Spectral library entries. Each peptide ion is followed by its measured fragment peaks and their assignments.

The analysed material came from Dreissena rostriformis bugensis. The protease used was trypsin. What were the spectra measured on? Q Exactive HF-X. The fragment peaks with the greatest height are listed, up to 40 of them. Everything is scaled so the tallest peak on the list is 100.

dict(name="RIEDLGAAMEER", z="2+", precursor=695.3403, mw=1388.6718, mz=[101.071,104.053,105.066,110.072,120.081,129.102,136.075,147.113,175.119,210.025,211.143,216.098,258.145,274.103,275.171,304.162,399.234,421.173,422.238,493.278,497.235,514.262,613.325,678.325,686.341,686.831,732.395,755.404,763.339,826.447,876.422,935.464,957.484,991.455,1058.528,1086.521,1120.490,1215.572,1216.560,1233.575], rel=[15.86,15.30,14.21,18.07,17.99,53.71,15.19,20.92,91.89,18.05,13.87,19.68,22.63,42.31,21.44,79.39,14.40,19.10,16.38,28.74,18.75,88.09,29.54,20.04,13.96,94.38,14.10,15.45,14.66,25.63,100.00,31.15,22.72,20.35,22.73,43.26,13.87,21.25,13.92,24.69], label=["","Imm-M","","","","","","","y1","","","","","","","y2","b3","","","","b4-NH3","b4","","","p-H2O 2+","p-NH3 2+","","b7","y7","b8","y8","","b9","y9","a10","b10","y10","b11","y11-NH3","y11"])
Chance of being right: 0.99